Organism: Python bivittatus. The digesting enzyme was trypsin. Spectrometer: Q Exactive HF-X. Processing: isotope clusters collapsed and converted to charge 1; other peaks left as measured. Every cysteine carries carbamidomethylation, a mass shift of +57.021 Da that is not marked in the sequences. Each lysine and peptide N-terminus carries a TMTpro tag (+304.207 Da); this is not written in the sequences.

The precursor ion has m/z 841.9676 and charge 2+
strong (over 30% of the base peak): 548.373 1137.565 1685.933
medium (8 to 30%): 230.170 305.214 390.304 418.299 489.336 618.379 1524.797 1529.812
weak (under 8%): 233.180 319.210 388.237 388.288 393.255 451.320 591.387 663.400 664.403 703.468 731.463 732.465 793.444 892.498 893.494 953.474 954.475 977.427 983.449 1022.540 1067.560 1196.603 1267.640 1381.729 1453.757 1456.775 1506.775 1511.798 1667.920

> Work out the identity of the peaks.
548.373: y2
418.299: b1
618.379: b3
305.214: intact tag
390.304: a1
489.336: b2
451.320: y1
731.463: b4
663.400: y3
703.468: a4

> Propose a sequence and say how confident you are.
  IAELCEDPK	secure, 99%

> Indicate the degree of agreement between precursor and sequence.
The deviation from the calculated m/z of 841.9676 is 0.0 ppm.

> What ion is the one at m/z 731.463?
m/z 731.463: b4, the first 4 residues (IAEL), charge 1+.

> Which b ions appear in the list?
b1, b2, b3 and b4.